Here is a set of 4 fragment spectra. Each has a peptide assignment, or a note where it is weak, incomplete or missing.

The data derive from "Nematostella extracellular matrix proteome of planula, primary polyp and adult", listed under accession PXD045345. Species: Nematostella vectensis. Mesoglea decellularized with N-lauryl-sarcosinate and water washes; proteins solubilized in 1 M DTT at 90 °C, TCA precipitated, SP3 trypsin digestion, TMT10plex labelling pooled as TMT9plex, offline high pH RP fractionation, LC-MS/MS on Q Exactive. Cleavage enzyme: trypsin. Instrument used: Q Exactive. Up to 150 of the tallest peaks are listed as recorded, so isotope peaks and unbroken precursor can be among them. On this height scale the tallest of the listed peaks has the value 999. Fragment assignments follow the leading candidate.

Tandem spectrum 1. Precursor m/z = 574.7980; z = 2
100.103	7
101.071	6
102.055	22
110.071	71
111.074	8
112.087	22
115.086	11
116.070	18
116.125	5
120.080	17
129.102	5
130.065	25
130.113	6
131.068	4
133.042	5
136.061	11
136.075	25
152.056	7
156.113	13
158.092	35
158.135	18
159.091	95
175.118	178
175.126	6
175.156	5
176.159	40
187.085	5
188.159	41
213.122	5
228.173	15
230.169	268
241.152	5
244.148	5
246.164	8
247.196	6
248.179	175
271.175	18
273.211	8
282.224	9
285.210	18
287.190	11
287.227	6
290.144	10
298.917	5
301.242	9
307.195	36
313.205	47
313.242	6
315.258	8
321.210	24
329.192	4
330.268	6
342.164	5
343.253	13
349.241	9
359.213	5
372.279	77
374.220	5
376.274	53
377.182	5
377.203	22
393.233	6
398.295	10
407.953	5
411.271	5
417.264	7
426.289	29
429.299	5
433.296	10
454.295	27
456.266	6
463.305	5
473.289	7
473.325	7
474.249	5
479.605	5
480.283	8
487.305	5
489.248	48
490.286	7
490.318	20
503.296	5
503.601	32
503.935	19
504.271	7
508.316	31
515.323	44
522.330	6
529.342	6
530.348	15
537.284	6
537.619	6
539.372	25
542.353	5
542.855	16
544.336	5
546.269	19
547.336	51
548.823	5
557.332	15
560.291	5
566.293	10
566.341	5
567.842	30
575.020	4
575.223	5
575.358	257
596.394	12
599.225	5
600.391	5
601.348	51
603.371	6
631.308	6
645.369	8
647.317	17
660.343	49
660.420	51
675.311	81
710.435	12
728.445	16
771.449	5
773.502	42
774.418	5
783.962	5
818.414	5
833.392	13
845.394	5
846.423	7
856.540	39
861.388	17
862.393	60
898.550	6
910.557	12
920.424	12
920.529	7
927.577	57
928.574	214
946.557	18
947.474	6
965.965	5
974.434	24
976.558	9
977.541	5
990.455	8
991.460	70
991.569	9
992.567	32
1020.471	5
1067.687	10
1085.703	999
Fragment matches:
  230.17 cleaved tag
  175.12 y1
  159.09 imm(W)
  675.31 b5
  862.39 y7
  660.34 y5
  489.25 b3
  158.09 y1-NH3
  112.09 imm(R-NH3)
  102.06 imm(E)
  546.27 b4
  271.18 y2-NH3
  647.32 a5
  861.39 b6
  833.39 a6
  287.19 b1
  456.27 y3-H2O
  374.22 b2
Likeliest peptide: (tmt)-GSDGEWLR
Chance of being right: 75%
Measured neutral mass: 1147.581 Da

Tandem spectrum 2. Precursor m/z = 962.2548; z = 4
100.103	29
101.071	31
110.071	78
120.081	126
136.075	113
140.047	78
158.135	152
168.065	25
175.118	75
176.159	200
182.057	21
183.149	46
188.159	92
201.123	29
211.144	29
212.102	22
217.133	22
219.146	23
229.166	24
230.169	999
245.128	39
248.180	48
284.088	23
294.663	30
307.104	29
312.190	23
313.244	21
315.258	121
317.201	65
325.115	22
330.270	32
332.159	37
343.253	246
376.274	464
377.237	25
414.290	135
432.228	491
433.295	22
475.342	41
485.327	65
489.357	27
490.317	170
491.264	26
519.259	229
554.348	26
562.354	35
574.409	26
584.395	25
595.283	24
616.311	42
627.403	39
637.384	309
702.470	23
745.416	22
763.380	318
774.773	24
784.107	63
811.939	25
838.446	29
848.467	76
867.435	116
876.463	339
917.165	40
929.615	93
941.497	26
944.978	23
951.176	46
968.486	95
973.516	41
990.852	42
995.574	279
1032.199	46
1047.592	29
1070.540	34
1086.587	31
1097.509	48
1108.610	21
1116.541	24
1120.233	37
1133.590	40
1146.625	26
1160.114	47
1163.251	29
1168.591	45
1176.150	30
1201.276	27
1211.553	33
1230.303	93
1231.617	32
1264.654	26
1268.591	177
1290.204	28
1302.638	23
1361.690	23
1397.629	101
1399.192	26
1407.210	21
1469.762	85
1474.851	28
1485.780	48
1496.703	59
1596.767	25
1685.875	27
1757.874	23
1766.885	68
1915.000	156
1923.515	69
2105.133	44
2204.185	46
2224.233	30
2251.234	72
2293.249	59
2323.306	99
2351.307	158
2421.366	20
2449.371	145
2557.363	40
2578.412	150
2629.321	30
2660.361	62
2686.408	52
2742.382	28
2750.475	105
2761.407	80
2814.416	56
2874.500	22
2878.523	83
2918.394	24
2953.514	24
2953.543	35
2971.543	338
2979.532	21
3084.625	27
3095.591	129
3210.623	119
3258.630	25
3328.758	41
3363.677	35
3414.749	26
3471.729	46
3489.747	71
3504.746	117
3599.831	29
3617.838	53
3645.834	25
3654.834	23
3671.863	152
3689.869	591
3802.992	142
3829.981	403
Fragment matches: none made
Likeliest peptide: unknown
Measured neutral mass: 3844.990 Da

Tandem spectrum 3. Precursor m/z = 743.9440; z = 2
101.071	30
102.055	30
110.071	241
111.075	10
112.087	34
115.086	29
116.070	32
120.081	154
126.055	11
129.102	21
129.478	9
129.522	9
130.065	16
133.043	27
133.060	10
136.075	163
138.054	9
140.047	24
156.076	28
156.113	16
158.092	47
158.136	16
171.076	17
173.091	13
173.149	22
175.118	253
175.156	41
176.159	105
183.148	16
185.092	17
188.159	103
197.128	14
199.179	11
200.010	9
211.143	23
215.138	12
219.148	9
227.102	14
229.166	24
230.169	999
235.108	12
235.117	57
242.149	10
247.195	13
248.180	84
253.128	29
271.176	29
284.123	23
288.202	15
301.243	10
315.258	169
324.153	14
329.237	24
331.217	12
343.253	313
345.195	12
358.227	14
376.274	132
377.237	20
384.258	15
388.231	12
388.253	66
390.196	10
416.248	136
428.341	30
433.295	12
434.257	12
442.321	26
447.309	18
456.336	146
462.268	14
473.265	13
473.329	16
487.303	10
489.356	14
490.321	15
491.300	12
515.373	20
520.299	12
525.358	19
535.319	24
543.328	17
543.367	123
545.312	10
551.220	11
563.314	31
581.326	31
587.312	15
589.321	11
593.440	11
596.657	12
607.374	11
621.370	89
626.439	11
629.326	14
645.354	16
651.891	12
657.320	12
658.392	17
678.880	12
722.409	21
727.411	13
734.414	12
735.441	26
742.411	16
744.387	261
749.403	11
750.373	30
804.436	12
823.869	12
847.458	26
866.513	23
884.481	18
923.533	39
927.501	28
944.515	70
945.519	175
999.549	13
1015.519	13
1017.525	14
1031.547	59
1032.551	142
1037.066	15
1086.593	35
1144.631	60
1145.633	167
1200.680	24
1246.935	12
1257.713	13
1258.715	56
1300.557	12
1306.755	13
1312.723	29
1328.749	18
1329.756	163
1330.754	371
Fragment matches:
  230.17 cleaved tag
  343.25 b1
  175.12 y1
  315.26 a1
  136.08 imm(Y)
  456.34 b2
  543.37 b3
  621.37 y5
  944.52 y8
  1144.63 y10
  1031.55 y9
  158.09 y1-NH3
  923.53 b7
  1086.59 b8
  112.09 imm(R-NH3)
  428.34 a2
  102.06 imm(E)
  271.18 y2-NH3
  847.46 y7
  284.12 int PEG
  866.51 b6
  515.37 a3
  525.36 b3-H2O
  288.20 y2
  384.26 y3-NH3
  324.15 int PPE
  657.32 int PPEGYL
Likeliest peptide: (tmt)-LISPPEGYLLR
Chance of being right: 98%
Calculated mass: 1485.8758 Da
Measured neutral mass: 1485.873 Da

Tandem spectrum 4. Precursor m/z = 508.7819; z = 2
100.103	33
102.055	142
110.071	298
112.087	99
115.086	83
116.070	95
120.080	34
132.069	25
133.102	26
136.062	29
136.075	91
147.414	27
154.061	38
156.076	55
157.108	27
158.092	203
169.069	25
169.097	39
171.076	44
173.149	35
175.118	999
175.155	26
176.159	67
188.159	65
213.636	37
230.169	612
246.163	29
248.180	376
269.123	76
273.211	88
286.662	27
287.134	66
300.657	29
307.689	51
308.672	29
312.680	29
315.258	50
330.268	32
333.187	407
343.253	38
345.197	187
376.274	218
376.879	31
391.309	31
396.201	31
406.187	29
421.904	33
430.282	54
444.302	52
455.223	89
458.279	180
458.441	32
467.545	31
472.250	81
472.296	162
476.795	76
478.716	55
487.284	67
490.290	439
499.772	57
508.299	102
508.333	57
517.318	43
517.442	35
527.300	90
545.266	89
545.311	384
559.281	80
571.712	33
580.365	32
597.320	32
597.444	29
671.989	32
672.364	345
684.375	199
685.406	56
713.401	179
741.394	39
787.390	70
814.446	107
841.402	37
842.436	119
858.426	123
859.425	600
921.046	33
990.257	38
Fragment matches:
  175.12 y1
  230.17 cleaved tag
  545.31 b3
  672.36 y6
  158.09 y1-NH3
  345.20 b1
  458.28 b2
  713.40 b5
  102.06 imm(E)
  842.44 b6
  814.45 a6
  112.09 imm(R-NH3)
  527.30 b3-H2O
  455.22 y4-NH3
  472.25 y4
  559.28 y5
  287.13 y2-NH3
  499.77 precursor-H2O(2+)
  685.41 a5
  430.28 a2
  517.32 a3
  157.11 y1-H2O
Likeliest peptide: (tmt)-DLSPAER
Chance of being right: 55%
Measured neutral mass: 1015.549 Da